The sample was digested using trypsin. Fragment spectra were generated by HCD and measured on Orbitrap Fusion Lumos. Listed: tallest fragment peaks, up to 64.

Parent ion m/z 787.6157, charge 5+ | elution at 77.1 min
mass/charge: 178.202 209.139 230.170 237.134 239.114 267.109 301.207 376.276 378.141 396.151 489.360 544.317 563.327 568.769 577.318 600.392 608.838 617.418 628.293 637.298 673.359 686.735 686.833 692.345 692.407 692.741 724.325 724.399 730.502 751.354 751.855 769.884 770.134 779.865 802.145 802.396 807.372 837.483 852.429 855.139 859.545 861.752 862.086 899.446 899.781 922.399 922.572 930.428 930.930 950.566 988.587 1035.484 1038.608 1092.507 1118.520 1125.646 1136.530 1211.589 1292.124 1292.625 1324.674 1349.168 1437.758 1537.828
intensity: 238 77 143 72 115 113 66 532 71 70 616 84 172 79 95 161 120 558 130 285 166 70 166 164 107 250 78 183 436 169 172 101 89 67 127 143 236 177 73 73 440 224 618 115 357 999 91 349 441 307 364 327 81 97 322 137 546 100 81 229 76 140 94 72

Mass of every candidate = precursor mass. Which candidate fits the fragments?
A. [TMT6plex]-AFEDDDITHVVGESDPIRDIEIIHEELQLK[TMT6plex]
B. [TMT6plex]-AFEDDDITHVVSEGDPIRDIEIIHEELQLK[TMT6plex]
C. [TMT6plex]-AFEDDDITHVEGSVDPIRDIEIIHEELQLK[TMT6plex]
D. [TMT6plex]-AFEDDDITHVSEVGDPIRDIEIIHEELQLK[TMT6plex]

Pick C, [TMT6plex]-AFEDDDITHVEGSVDPIRDIEIIHEELQLK[TMT6plex]. Count the b and y ions that match: 22 for A, 22 for B, 24 for C and 22 for D.

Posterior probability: 99%
Assigned peaks: 922.399 = b6, 862.086 = b21(3+) M+1, 489.360 = y2, 617.418 = y3, 1136.530 = b8, 376.276 = y1, 930.930 = b15(2+) M+1, 859.545 = y5, 730.502 = y4, 988.587 = y6, 899.781 = b22(3+) M+1, 930.428 = b15(2+), 1035.484 = b7, 1118.520 = b8-H2O, 637.298 = b9(2+), 692.741 = y15(3+) M+1, 807.372 = b5, 1292.625 = b21(2+) M+1, 861.752 = b21(3+), 724.399 = internal PIRDIE, 751.855 = b11(2+) M+1, 563.327 = y7(2+), 751.354 = b11(2+), 686.833 = b10(2+), 692.345 = b4, 600.392 = y3-NH3, 230.170 = cleaved tag, 1125.646 = y7, 628.293 = b9-H2O(2+), 899.446 = b22(3+), 239.114 = internal TH, 267.109 = internal HE, 692.407 = y15(3+), 577.318 = b3, 1292.124 = b21(2+), 209.139 = internal HV-CO, 237.134 = internal HV, 378.141 = internal HEE-H2O, 396.151 = internal HEE, 779.865 = b12(2+), 301.207 = b1